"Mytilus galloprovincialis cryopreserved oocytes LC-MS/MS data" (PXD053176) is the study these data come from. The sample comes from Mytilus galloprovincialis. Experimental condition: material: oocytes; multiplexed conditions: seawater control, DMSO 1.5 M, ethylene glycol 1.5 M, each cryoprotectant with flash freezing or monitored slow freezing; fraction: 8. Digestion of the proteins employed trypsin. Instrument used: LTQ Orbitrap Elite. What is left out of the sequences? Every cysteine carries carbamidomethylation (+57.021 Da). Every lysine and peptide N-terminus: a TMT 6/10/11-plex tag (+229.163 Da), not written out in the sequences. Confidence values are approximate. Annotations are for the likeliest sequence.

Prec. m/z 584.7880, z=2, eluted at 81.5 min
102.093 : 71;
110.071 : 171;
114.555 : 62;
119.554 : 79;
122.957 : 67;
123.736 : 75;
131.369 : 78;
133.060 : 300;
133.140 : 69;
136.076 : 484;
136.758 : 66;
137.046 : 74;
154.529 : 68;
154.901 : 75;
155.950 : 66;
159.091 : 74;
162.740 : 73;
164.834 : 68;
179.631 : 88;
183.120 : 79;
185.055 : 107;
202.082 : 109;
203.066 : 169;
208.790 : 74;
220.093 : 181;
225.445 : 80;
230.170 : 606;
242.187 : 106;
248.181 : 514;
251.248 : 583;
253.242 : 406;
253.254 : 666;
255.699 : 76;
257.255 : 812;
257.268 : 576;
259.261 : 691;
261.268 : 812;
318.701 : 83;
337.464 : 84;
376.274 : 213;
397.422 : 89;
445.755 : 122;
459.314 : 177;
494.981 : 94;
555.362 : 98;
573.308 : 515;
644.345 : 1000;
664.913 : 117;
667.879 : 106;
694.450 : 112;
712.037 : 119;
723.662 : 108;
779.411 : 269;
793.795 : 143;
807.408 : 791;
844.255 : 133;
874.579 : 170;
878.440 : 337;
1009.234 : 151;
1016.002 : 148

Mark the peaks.
| m/z | ion |
|---|---|
| 133.060 | y1 |
| 136.076 | imm(Y) |
| 202.082 | y2-18 |
| 203.066 | y2-17 |
| 220.093 | y2 |
| 230.170 | tag ion |
| 573.308 | b3 |
| 644.345 | b4 |
| 779.411 | a5 |
| 807.408 | b5 |
| 878.440 | b6 |

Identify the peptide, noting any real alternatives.
1. DIDAYAASN	confident, 99%

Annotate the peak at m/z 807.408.
It is b5 at m/z 807.408: the first 5 residues (DIDAY), charge 1+.